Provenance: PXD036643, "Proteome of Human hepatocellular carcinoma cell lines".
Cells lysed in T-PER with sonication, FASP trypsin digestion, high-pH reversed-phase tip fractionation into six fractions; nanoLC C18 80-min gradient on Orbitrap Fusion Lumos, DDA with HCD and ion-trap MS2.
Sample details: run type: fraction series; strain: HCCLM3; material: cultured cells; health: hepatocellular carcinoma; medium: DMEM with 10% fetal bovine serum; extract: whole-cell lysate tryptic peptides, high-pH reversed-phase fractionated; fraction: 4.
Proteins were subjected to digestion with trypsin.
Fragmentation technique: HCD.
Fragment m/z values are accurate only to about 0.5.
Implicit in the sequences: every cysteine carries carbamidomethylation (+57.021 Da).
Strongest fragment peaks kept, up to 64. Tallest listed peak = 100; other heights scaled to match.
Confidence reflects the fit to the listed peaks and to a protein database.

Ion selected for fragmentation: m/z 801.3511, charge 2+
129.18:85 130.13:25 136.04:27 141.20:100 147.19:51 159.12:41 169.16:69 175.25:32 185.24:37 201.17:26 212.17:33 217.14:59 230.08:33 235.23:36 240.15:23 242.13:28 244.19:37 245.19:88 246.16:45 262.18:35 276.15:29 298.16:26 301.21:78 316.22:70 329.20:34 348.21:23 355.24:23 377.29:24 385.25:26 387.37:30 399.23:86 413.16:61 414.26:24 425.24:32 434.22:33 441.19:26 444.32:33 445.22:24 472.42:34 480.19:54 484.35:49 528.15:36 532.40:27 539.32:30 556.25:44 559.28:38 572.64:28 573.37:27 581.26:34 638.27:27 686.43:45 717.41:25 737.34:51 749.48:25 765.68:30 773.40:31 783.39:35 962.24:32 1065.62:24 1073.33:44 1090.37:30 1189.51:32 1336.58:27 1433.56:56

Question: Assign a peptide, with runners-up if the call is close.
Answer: APPFVQCGWCHDK (very high, 99%)

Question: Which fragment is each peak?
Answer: y(1)-H2O 129.18, a(2) 141.20, y(1) 147.19, Imm-W 159.12, b(2) 169.16, y(2) 262.18, a(4) 385.25, y(3) 399.23, b(4) 413.16, a(5) 484.35, y(4) 559.28, y(11)++ 717.41, y(7) 962.24, y(8) 1090.37, y(9) 1189.51, y(10) 1336.58, y(11) 1433.56

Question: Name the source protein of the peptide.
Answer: Hepatocyte growth factor receptor (MET, P08581), residues 532 to 544.

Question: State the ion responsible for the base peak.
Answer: That's a(2) at m/z 141.20, in other words the first 2 residues (AP), charge 1+, minus CO.

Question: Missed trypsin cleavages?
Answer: It has none.

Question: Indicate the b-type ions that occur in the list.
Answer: b2 and b4.